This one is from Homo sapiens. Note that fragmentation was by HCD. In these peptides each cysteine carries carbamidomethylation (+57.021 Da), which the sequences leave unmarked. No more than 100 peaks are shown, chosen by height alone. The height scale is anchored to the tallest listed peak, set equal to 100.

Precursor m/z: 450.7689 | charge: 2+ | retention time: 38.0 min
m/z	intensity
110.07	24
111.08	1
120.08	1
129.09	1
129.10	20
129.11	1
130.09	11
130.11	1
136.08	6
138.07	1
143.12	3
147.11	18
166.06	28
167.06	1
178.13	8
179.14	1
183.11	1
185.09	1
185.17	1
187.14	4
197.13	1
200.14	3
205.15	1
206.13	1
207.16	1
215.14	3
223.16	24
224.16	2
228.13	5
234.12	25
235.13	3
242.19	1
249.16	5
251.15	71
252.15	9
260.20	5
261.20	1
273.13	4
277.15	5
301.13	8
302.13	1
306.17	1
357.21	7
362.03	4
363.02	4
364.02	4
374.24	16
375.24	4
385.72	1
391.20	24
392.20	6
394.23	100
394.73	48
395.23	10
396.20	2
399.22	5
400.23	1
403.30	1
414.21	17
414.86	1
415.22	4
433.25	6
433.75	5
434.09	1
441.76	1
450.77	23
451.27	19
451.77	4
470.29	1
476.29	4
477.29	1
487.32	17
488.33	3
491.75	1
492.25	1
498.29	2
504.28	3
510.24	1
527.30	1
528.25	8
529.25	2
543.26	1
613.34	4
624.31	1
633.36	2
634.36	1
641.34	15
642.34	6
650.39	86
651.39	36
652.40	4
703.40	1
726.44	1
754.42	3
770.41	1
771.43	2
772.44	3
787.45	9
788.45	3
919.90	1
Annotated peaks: 110.07 imm(H); 111.08 imm(H) isotope; 129.10 y_1-H2O; 130.09 y_1-NH3; 130.11 y_1-H2O isotope; 136.08 imm(Y); 147.11 y_1; 200.14 int(IN-CO); 223.16 a_2; 224.16 a_2 isotope; 228.13 int(IN); 242.19 y_2-H2O; 249.16 int(YI-CO); 251.15 b_2; 252.15 b_2 isotope; 260.20 y_2; 261.20 y_2 isotope; 273.13 int(HY-CO); 277.15 int(YI); 301.13 int(HY); 302.13 int(HY) isotope; 357.21 y_3-NH3; 374.24 y_3; 375.24 y_3 isotope; 385.72 y_6-NH3++; 391.20 int(YIN); 392.20 int(YIN) isotope; 394.23 y_6++; 394.73 y_6++ isotope; 395.23 y_6++ 2nd isotope; 396.20 b_3-H2O; 414.21 b_3; 415.22 b_3 isotope; 441.76 prec-H2O++; 450.77 prec++; 451.27 prec++ isotope; 451.77 prec++ 2nd isotope; 487.32 y_4; 488.33 y_4 isotope; 504.28 int(YINL); 527.30 b_4; 613.34 a_5; 624.31 b_5-NH3; 633.36 y_5-NH3; 634.36 y_5-NH3 isotope; 641.34 b_5; 642.34 b_5 isotope; 650.39 y_5; 651.39 y_5 isotope; 652.40 y_5 2nd isotope; 726.44 a_6; 754.42 b_6; 787.45 y_6; 788.45 y_6 isotope
Candidates, best first:
  LHYINLK - confident, 99%
PTMs: none
Monoisotopic mass: 899.5229 Da
Backbone bonds with an ion: 6 of 6
Protein match: Polycystin-2-like protein 2 (PKD2L2, Q9NZM6)
Location: 607-613
Taxon: Homo sapiens
Measured neutral mass: 899.523 Da
Residues whose order the peaks leave open: none